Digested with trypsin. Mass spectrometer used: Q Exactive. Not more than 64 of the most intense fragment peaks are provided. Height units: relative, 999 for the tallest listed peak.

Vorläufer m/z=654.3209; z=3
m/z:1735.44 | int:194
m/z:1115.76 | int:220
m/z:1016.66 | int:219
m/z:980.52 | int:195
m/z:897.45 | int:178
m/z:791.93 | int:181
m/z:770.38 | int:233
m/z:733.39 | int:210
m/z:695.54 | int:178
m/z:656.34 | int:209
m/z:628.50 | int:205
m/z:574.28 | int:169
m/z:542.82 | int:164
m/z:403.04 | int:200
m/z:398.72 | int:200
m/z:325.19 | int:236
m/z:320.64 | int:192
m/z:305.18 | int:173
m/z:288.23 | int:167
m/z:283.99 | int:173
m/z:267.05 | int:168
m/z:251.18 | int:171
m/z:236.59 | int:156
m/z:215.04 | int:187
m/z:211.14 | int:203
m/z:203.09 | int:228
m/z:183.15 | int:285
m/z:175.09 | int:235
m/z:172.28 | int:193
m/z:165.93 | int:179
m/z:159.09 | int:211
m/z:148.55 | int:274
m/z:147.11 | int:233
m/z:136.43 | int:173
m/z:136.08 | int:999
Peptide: AMIQSTDSFPLNFGFTGK [0.90]
Modifications: none
Elemental formula: C89H133N21O27S
Share of listed intensity explained: 19%
Order not shown by the fragments: A1-M2, I3-F9, P10-L11, F13-F15, T16-G17
Interpreted peaks:
147.11: y1
175.09: a2
203.09: b2
305.18: y3
656.34: y6
770.38: y7
980.52: y9